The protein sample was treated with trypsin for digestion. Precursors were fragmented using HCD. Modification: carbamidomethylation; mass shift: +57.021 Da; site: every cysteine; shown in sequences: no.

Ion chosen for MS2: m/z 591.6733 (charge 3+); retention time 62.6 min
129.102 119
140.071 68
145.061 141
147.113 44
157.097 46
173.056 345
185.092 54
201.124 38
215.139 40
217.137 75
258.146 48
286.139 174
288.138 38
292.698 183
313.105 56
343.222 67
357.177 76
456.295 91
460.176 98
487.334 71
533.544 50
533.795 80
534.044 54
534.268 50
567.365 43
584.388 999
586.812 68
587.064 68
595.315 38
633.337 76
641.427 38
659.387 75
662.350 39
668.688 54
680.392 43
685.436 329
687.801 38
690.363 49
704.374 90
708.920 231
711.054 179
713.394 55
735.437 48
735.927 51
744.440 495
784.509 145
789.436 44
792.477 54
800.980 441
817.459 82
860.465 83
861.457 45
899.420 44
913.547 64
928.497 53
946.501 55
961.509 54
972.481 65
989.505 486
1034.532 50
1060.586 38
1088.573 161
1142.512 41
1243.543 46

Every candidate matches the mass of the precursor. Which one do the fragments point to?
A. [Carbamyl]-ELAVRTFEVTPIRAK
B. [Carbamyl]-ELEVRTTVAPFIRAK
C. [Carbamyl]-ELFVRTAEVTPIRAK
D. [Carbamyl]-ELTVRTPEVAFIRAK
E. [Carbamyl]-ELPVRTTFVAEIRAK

Answer A: [Carbamyl]-ELAVRTFEVTPIRAK. For the b and y ions, the match counts are 20 for A, 6 for B, 17 for C, 6 for D and 6 for E.

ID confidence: very high, 99%
Labelled peaks: 584.388 = y5, 744.440 = y13²⁺, 989.505 = b8, 800.980 = y14²⁺, 173.056 = b1, 685.436 = y6, 708.920 = y12²⁺, 292.698 = y5²⁺, 286.139 = b2, 1088.573 = b9, 784.509 = y7, 145.061 = a1, 129.102 = y1-H2O, 860.465 = b7, 357.177 = b3, 659.387 = y11²⁺, 487.334 = y4, 343.222 = y6²⁺, 972.481 = b8-NH3, 913.547 = y8, 713.394 = b6, 961.509 = a8, 735.927 = y13-NH3²⁺, 534.268 = int. RTFE, 258.146 = a2, 735.437 = y13-H2O²⁺, 147.113 = y1, 567.365 = y5-NH3, 201.124 = y2-NH3, 595.315 = b10²⁺, 1060.586 = a9